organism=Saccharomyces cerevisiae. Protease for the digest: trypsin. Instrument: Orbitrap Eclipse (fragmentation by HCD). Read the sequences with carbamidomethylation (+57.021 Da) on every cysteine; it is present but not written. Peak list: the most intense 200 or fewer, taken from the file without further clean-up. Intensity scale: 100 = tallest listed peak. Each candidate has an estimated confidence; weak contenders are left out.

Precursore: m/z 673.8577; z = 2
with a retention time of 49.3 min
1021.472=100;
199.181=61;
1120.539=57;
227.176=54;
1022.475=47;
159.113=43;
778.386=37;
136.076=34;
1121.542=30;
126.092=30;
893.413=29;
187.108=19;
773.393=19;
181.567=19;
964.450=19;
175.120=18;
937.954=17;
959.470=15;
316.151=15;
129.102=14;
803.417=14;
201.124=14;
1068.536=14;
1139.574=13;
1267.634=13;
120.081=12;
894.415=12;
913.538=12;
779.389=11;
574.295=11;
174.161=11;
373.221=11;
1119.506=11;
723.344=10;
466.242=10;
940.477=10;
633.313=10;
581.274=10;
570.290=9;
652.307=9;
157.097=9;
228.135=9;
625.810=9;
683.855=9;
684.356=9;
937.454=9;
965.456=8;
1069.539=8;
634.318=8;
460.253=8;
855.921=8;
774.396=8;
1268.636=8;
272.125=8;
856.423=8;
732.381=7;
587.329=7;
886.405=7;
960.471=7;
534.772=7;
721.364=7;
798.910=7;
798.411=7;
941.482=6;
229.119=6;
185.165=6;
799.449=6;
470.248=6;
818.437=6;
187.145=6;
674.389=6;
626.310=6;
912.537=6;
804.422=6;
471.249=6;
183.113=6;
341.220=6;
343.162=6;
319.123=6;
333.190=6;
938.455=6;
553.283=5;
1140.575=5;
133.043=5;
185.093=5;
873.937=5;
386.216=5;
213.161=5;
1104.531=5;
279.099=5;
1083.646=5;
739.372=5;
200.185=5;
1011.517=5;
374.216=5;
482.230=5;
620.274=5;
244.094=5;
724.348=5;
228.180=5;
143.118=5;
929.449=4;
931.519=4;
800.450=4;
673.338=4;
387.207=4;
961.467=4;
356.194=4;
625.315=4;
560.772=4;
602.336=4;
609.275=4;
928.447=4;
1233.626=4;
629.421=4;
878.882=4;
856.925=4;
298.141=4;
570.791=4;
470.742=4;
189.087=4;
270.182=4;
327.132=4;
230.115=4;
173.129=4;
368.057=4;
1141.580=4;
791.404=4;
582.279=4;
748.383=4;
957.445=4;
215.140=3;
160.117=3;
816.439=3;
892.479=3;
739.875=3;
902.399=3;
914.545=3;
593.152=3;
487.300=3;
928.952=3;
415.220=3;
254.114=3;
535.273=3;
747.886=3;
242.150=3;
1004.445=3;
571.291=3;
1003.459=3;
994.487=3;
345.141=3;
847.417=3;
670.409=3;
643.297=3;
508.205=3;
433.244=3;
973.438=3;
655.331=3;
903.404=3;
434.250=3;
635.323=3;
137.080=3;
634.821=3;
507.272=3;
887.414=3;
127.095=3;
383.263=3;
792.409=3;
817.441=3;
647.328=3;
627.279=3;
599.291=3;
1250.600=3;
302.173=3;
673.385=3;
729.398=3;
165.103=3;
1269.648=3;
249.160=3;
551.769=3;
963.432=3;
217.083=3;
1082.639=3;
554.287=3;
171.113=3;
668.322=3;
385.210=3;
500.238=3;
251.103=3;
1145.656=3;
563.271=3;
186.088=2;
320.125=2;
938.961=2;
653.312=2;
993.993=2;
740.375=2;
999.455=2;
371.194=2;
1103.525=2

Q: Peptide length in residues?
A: 13 amino acid residues.

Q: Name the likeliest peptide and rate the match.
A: LLVGADGFNSPTR [99%]

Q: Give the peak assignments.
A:
175.120,y1
373.221,y3
460.253,y4
574.295,y5
721.364,y6
778.386,y7
893.413,y8
964.450,y9
1021.472,y10
1120.539,y11
560.772,y11(2+)
1233.626,y12
227.176,b2
383.263,b4
356.194,y3-NH3
1003.459,y10-H2O
1004.445,y10-NH3
551.769,y11-H2O(2+)
199.181,a2
228.135,internal-VGA
244.094,internal-GAD
270.182,internal-LVG
320.125,internal-DGF
341.220,internal-LVGA
343.162,internal-VGAD
120.081,immonium F
200.185,a2 M+1
228.180,b2 M+1
779.389,y7 M+1
894.415,y8 M+1
965.456,y9 M+1
1022.475,y10 M+1
1121.542,y11 M+1

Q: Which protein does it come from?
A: Ubiquinone biosynthesis monooxygenase COQ6, mitochondrial (COQ6, P53318), residues 196 to 208.

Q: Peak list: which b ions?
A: b2 and b4.

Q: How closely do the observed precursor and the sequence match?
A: +1.4 ppm, based on a calculated m/z of 673.8568.